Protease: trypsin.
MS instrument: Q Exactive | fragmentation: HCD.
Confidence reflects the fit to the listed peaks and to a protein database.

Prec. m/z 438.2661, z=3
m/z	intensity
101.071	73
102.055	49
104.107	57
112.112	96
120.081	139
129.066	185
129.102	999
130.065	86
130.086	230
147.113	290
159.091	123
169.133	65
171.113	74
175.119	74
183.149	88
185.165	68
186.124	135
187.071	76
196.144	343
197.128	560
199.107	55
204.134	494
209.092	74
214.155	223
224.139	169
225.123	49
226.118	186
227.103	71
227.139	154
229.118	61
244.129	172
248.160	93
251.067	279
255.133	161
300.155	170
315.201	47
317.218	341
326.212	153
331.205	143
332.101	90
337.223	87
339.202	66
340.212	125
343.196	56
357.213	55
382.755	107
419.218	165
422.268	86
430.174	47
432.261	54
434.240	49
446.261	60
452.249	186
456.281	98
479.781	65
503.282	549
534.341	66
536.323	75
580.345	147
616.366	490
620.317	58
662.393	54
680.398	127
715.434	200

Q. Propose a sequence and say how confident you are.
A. QILDKVLGELGK - 99%

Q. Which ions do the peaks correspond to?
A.
| m/z | ion |
|---|---|
| 129.10 | y1-H2O |
| 503.28 | y5 |
| 204.13 | y2 |
| 616.37 | y6 |
| 317.22 | y3 |
| 147.11 | y1 |
| 130.09 | y1-NH3 |
| 214.16 | a2 |
| 715.43 | y7 |
| 452.25 | b4-H2O |
| 244.13 | internal DK |
| 300.16 | internal LGE |
| 224.14 | b2-H2O |
| 580.35 | b5-H2O |
| 186.12 | y2-H2O |
| 680.40 | b6-NH3 |
| 340.21 | b6-H2O++ |
| 456.28 | internal LDKV |
| 337.22 | b3-H2O |
| 422.27 | y8++ |
| 187.07 | internal GE |
| 536.32 | y10++ |
| 171.11 | internal LG |
| 101.07 | a1 |
| 479.78 | y9++ |
| 229.12 | internal LD |
| 446.26 | y4 |
| 343.20 | internal DKV |
| 357.21 | internal LDK |
| 432.26 | precursor-H2O+++ |
| 102.06 | immonium E |
| 225.12 | b2-NH3 |